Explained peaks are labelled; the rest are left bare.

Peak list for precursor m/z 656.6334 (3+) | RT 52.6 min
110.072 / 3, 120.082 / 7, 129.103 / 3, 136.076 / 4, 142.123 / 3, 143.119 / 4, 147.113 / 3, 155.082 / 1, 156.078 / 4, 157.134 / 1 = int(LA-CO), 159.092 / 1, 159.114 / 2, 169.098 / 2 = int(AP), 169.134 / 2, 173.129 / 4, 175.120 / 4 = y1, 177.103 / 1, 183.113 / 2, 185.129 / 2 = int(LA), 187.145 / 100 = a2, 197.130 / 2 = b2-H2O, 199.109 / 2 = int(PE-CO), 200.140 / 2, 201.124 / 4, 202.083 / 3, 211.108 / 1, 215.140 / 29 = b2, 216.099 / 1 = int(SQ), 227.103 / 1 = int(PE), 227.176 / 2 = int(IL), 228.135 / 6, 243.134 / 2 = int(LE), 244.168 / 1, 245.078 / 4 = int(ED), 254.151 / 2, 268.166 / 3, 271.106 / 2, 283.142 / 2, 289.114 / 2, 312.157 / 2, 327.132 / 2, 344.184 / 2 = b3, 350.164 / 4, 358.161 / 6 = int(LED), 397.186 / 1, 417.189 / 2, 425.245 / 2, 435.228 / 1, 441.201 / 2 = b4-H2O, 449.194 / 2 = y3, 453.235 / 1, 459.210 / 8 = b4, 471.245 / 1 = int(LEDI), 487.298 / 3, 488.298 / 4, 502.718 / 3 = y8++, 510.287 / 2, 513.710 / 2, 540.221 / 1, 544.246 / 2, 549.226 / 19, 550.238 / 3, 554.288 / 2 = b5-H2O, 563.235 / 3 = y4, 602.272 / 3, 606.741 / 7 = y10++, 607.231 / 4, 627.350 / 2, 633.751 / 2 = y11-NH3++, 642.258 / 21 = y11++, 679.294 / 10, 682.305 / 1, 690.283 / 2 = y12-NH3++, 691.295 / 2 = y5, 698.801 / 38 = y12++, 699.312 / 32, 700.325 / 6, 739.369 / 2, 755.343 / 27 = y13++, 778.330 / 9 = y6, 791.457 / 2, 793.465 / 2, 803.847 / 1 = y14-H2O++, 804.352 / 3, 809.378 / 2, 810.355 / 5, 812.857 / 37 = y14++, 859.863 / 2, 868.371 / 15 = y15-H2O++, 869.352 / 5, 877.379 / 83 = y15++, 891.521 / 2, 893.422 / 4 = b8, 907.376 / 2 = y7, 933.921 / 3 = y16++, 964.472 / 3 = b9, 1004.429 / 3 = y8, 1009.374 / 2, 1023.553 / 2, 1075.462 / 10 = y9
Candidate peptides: {"TLEDILADAPESQNNC[Carbamidomethyl]R + a sodium ion in place of a proton (+21.982 Da) (site open)": 0.90}
From protein: Stimulator of interferon genes protein (STING1, Q86WV6) | Neutral mass: 1966.878 Da

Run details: Sample from Homo sapiens. The proteins had been digested by trypsin. Run on Q Exactive, fragmented with HCD.